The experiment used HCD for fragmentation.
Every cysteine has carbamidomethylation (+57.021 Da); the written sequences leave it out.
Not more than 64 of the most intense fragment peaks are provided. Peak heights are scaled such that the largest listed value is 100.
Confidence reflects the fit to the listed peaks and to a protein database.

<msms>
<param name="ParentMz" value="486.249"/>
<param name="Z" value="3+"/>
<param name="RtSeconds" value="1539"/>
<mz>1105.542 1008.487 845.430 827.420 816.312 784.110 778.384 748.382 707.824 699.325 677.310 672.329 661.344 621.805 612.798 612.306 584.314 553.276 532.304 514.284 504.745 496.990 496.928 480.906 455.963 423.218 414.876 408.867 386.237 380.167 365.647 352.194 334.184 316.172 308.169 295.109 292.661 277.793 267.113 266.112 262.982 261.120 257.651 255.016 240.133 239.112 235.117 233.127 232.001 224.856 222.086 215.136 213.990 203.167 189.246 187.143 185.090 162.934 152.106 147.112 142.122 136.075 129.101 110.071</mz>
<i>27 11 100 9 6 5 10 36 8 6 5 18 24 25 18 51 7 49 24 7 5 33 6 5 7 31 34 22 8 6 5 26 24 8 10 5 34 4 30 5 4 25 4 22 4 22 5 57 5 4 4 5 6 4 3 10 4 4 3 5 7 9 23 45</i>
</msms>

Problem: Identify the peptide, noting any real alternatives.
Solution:
#1 LTHPYPSEEQKK, almost certain

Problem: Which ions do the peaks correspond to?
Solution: {"845.430": "y7", "233.127": "internal PY-CO", "612.306": "b5", "553.276": "y9++", "110.071": "immonium H", "748.382": "y6", "423.218": "y7++", "1105.542": "y9", "352.194": "b3", "261.120": "internal PY", "621.805": "y10++", "661.344": "y5", "334.184": "b3-H2O", "532.304": "y4", "129.101": "y1-H2O", "239.112": "internal TH", "612.798": "y10-H2O++", "672.329": "y11++", "1008.487": "y8", "778.384": "b7-H2O", "187.143": "a2", "827.420": "y7-H2O", "136.075": "immonium Y", "386.237": "y3-NH3", "584.314": "a5", "699.325": "internal PSEEQK", "235.117": "internal HP", "504.745": "y8++", "147.112": "y1", "215.136": "b2", "257.651": "y4-H2O++", "185.090": "internal PS"}

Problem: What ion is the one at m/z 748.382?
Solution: m/z 748.382 = y6; the last 6 residues (SEEQKK), charge 1+.

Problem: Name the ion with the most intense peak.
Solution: The m/z 845.430 peak is y7, meaning the last 7 residues (PSEEQKK), charge 1+.